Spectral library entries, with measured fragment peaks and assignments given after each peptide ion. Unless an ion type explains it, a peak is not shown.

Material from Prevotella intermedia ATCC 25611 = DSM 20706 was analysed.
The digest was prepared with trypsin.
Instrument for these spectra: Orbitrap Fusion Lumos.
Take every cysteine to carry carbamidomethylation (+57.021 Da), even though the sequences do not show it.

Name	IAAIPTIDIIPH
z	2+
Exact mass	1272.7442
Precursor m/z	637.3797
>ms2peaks
Mz 110.07 Int 1 "immonium H",
Mz 156.08 Int 6 "y1",
Mz 157.13 Int 22 "a2",
Mz 185.13 Int 50 "b2",
Mz 235.12 Int 9 "y2-H2O",
Mz 253.13 Int 44 "y2",
Mz 256.17 Int 100 "b3",
Mz 294.18 Int 4 "internal IPT-H2O",
Mz 312.19 Int 3 "internal IPT",
Mz 341.26 Int 22 "a4",
Mz 342.20 Int 4 "internal IDI",
Mz 366.21 Int 6 "y3",
Mz 369.25 Int 3 "b4",
Mz 427.22 Int 20 "internal PTID",
Mz 453.26 Int 18 "y8^2",
Mz 455.29 Int 2 "internal IDII",
Mz 540.30 Int 39 "internal PTIDI",
Mz 594.32 Int 3 "y5",
Mz 653.39 Int 25 "internal PTIDII",
Mz 707.41 Int 5 "y6",
Mz 808.45 Int 2 "y7",
Mz 887.50 Int 2 "y8-H2O",
Mz 905.51 Int 34 "y8"
Certainty: near certain